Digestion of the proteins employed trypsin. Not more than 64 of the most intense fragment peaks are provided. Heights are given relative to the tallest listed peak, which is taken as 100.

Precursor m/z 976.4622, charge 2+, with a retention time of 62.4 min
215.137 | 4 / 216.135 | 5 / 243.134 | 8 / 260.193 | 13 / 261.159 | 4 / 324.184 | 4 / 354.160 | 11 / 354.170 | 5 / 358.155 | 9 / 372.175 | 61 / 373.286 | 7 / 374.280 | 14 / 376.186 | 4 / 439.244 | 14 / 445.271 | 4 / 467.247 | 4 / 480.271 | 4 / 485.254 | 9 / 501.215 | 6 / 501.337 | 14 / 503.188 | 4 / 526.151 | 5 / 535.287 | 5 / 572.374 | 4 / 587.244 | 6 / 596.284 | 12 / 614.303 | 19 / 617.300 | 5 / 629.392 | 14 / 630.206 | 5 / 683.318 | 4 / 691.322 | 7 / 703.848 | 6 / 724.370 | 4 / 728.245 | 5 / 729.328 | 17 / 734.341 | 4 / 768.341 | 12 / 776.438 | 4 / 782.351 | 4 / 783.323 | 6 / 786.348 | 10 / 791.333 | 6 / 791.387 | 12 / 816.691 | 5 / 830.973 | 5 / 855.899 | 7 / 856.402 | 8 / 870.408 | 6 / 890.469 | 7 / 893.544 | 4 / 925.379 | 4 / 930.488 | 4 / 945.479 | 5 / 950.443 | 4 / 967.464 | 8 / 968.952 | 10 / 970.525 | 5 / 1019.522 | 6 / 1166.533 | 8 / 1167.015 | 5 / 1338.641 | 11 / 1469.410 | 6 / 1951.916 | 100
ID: EIELEDGFENM(+15.99)GAQLIK
Certainty: toss-up, 50%
Lower-ranked matches: EIELEDGFENM(+15.99)GAQIIK [toss-up, 50%]
These differ only by I and L, which have the same mass.
Measured neutral mass: 1950.910 Da
Peak annotations for the leading candidate: [(215.137, "a_2"), (243.134, "b_2"), (260.193, "y_2"), (354.170, "b_3-18"), (372.175, "b_3"), (373.286, "y_3"), (467.247, "b_4-18"), (485.254, "b_4"), (501.337, "y_4"), (572.374, "y_5"), (596.284, "b_5-18"), (614.303, "b_5"), (629.392, "y_6"), (729.328, "b_6"), (734.341, "y_13^2"), (768.341, "b_7-18"), (776.438, "y_7"), (786.348, "b_7"), (890.469, "y_8"), (967.464, "precursor-18^2"), (1019.522, "y_9"), (1338.641, "y_12"), (1951.916, "precursor")]